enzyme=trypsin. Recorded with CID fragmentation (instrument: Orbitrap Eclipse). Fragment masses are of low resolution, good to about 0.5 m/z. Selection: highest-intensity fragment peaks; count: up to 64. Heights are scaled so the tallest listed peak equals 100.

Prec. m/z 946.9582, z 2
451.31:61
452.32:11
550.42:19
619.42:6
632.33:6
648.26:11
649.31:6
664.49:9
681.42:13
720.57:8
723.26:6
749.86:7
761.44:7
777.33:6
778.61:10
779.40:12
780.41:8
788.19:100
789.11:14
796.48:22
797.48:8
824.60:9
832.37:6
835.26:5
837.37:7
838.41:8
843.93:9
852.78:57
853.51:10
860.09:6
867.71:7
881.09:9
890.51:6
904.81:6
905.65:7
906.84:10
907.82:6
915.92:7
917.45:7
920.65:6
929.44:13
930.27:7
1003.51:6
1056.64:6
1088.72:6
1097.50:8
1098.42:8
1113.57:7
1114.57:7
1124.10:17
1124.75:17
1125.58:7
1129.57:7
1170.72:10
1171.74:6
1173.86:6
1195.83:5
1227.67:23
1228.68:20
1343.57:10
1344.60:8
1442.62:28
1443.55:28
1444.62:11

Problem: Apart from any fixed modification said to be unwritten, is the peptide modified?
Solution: Yes - acetylation on the N-terminus, oxidation on M1 and a TMTpro tag on K14.

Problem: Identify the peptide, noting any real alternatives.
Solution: (+42.01)-M(+15.99)EPSYGGGLFDMVK(+304.21)
Conf.: firm, 99%
Other contenders: -

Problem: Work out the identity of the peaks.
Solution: [(451.31, "y1"), (452.32, "y1 isotope"), (550.42, "y2"), (648.26, "b5-H2O"), (649.31, "b5-H2O isotope"), (664.49, "y3-NH3"), (681.42, "y3"), (723.26, "b6"), (779.40, "y4-NH3"), (788.19, "y12^2+"), (796.48, "y4"), (797.48, "y4 isotope"), (837.37, "b8"), (852.78, "y13^2+"), (1056.64, "y6"), (1097.50, "b10"), (1113.57, "y7"), (1170.72, "y8"), (1171.74, "y8 isotope"), (1227.67, "y9"), (1228.68, "y9 isotope"), (1343.57, "b12"), (1344.60, "b12 isotope"), (1442.62, "b13"), (1443.55, "b13 isotope")]

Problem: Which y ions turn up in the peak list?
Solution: y1, y2, y3, y4, y6, y7, y8, y9, y12 and y13.

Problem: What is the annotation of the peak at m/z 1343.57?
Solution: m/z 1343.57, ion b12, the first 12 residues (MEPSYGGGLFDM), charge 1+.